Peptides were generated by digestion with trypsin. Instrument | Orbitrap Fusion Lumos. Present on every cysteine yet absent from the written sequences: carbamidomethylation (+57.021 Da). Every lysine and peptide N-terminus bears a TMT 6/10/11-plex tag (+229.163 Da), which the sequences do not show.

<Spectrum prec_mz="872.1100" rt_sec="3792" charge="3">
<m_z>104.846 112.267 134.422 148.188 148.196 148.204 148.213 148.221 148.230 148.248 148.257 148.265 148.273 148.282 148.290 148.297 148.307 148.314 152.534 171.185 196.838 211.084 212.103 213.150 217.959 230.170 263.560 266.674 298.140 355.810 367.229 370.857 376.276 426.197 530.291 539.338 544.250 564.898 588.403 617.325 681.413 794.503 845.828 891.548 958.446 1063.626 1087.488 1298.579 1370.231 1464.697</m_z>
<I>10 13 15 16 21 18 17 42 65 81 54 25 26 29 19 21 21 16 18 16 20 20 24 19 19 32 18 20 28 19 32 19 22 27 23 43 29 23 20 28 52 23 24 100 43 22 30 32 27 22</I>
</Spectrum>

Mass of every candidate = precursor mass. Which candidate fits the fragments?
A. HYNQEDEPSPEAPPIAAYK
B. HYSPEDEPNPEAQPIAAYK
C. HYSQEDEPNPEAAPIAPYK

HYSPEDEPNPEAQPIAAYK, choice B.

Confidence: secure
Matched peaks:
376.276 → y1
539.338 → y2
681.413 → y4
794.503 → y5
891.548 → y6
367.229 → b1
530.291 → b2
617.325 → b3
958.446 → b6
1087.488 → b7
544.250 → b7^2
1298.579 → b9
298.140 → internal PEA
426.197 → internal PEAQ
230.170 → tag ion